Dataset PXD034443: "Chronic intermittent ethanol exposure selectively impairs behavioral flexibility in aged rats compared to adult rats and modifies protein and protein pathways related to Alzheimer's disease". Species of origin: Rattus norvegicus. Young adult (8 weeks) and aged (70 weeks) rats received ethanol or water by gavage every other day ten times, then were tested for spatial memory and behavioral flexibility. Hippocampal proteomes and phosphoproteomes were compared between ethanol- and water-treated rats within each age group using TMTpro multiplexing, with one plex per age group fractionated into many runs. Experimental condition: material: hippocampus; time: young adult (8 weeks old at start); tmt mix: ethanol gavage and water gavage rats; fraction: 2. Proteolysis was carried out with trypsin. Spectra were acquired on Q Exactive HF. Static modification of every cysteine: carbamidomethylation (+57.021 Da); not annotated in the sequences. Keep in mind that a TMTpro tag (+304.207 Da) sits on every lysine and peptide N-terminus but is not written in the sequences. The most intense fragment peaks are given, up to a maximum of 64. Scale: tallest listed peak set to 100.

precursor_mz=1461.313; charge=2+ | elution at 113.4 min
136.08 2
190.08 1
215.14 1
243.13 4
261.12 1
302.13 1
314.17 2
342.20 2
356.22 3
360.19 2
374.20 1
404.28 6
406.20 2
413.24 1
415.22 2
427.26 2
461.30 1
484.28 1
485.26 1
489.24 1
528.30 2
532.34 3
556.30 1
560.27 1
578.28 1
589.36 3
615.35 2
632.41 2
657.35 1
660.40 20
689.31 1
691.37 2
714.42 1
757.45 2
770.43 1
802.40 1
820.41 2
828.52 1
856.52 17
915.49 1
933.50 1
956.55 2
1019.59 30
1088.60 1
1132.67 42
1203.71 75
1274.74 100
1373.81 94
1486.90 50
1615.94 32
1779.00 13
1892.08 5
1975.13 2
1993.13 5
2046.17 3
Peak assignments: b11 (1274.74); b12 (1373.81); b10 (1203.71); b13 (1486.90); b9 (1132.67); b14 (1615.94); b8 (1019.59); b5 (660.40); b7 (856.52); b15 (1779.00); b1 (404.28); b16 (1892.08); b17 (1993.13); int. LE (243.13); b4 (589.36); int. EIL (356.22); b18-H2O (2046.17); b3 (532.34); a5 (632.41); b17-H2O (1975.13); imm(Y) (136.08); int. LTAE (415.22); int. PVY (360.19); int. LEY (406.20); int. AEIL (427.26); int. PVYLAA (615.35); int. AEI (314.17); int. VLE (342.20); b6 (757.45); int. TAE (302.13); y2 (190.08); int. LT (215.14); a7 (828.52); y4 (374.20); int. EILE (485.26); b2 (461.30); int. AVLE (413.24); y3 (261.12)
Interpretation: VGAGAPVYLAAVLEYLTAEILELAGN (very high, 99%)
Modified residues: only the fixed ones | Elemental formula: C129[13C]7H218N28[15N]2O40 | Intensity explained: 96% | Bonds covered: 20 of 25 | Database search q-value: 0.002